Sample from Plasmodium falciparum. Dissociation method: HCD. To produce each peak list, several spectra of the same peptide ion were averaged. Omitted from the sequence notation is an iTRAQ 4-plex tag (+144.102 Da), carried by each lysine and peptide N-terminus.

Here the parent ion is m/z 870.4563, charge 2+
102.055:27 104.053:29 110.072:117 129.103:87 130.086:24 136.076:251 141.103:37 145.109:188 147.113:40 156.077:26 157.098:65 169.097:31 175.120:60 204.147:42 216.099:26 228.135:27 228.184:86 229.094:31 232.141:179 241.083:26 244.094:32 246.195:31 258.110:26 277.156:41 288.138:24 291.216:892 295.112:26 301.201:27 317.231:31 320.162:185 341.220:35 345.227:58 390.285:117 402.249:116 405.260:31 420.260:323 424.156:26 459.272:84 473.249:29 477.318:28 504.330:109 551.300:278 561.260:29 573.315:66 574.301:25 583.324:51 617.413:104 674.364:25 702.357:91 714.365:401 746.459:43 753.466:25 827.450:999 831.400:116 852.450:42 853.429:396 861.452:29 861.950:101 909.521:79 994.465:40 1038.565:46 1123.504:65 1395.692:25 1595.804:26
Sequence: SINNEEYELNVK
Assignment confidence: high
Not ruled out: -
PTMs: only the fixed ones
Molecular formula: C70[13C]6H122N18[15N]2O26
Calculated mass: 1738.8981 Da
Peak identities:
102.06  immonium E
136.08  immonium Y
145.11  whole tag
204.15  a1
232.14  b1
291.22  y1
317.23  a2
345.23  b2
390.29  y2
459.27  b3
504.33  y3
573.32  b4
617.41  y4
674.36  a5
702.36  b5
746.46  y5
831.40  b6
861.45  precursor-H2O(2+)
861.95  precursor-NH3(2+)
909.52  y6
994.47  b7
1038.57  y7
1123.50  b8
1395.69  y10